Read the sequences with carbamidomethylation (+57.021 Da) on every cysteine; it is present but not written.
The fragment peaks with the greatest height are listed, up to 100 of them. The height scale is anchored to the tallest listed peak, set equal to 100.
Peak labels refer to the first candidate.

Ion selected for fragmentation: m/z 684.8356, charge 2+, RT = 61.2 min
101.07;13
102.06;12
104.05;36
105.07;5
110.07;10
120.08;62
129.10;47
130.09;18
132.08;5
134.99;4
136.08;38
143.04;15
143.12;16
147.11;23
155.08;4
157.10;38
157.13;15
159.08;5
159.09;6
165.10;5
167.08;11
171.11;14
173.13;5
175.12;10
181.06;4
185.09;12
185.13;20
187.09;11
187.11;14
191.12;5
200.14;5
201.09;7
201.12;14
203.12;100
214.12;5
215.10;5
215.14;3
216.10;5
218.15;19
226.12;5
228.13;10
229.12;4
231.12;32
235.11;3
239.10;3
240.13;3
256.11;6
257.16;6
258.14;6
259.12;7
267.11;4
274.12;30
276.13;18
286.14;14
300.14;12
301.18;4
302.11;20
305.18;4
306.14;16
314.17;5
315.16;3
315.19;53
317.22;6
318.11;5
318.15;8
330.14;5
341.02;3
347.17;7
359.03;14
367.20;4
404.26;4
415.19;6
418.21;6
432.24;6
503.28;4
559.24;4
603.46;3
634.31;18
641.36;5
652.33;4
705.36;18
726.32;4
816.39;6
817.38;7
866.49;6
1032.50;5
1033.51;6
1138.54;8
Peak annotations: 101.07 is Q immonium, 104.05 is M immonium, 120.08 is F immonium, 129.10 is y_1-H2O, 130.09 is y_1-NH3, 147.11 is y_1, 200.14 is y_2-H2O, 201.12 is y_2-NH3, 203.12 is a_2, 218.15 is y_2, 231.12 is b_2, 240.13 is VSA-H2O internal, 258.14 is VSA internal, 274.12 is AMA internal, 286.14 is ADV internal, 300.14 is b_3-H2O, 306.14 is SAF internal, 317.22 is y_3, 318.11 is MAD internal, 318.15 is b_3, 347.17 is AFQ internal, 418.21 is AFQA internal, 432.24 is y_4, 503.28 is y_5, 634.31 is y_6, 705.36 is y_7, 816.39 is y_8-NH3, 1033.51 is y_10-H2O, 1138.54 is y_11
ID: MVSAFQAMADVAK
Chance of being right: 99%
Calculated mass: 1367.6577 Da
Error: -0.8 ppm
Share of listed intensity explained: 50%
Cleavages seen: 9 of 12
Observed mass: 1367.657 Da
Order not shown by the fragments: M1-V2, A4-Q6

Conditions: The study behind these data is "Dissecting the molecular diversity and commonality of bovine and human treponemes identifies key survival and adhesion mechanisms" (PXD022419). Experimental condition: material: cell pellet. Proteins were cut into peptides with trypsin. The peptides were measured on Q Exactive.